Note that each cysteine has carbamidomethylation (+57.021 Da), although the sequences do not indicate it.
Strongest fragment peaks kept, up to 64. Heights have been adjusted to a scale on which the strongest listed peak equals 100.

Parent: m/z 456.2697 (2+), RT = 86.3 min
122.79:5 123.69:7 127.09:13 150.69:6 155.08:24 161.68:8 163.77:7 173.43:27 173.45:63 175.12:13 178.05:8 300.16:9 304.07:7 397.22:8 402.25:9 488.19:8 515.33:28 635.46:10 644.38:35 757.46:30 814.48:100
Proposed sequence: PGLELLNR (very strong, 99%)
Modified residues: none | Elemental formula: C40H70N12O12 | Monoisotopic mass: 910.5236 Da | Explained intensity: 61% | Cleavages seen: 6 of 7 | Protein match: Protein angel homolog 1 (Angel1, Q8VCU0) | Residues: 351-358 | Organism: Mus musculus | Residues the ladder does not order: L6-N7
Peak identities: 814.48 is y7; 644.38 is y5; 757.46 is y6; 515.33 is y4; 155.08 is b2; 127.09 is a2; 175.12 is y1; 300.16 is internal-GLE; 402.25 is y3

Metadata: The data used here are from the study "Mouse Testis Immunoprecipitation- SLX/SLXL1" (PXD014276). Biological source: Mus musculus. Sample details: material: testis lysate; treatment: SLX/SLXL1 antibody immunoprecipitation. Enzyme: trypsin. Fragmentation type: HCD.